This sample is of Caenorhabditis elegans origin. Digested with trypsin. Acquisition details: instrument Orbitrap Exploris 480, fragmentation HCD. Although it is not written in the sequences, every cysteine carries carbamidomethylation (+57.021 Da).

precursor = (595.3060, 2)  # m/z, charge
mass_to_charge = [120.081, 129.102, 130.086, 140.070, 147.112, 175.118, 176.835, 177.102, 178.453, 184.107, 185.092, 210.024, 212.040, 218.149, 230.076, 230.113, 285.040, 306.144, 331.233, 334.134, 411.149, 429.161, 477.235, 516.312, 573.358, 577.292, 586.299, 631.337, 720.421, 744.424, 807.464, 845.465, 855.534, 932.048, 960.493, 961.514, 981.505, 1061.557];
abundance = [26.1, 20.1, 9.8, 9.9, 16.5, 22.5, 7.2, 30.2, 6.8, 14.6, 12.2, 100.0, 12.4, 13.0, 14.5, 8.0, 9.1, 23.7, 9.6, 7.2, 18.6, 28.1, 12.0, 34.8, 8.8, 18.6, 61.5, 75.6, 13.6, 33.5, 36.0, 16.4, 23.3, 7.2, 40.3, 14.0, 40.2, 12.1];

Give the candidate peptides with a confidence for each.
QTDTIDLLDR - 99%

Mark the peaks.
- y1+, 175.12
- b2+, 230.11
- b4-NH3+, 429.16
- y4+, 516.31
- p-H2O++, 586.30
- y5+, 631.34
- y6+, 744.42
- y7+, 845.47
- y8+, 960.49
- y9+, 1061.56

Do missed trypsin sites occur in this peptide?
None were missed.

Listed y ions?
y1, y4, y5, y6, y7, y8 and y9.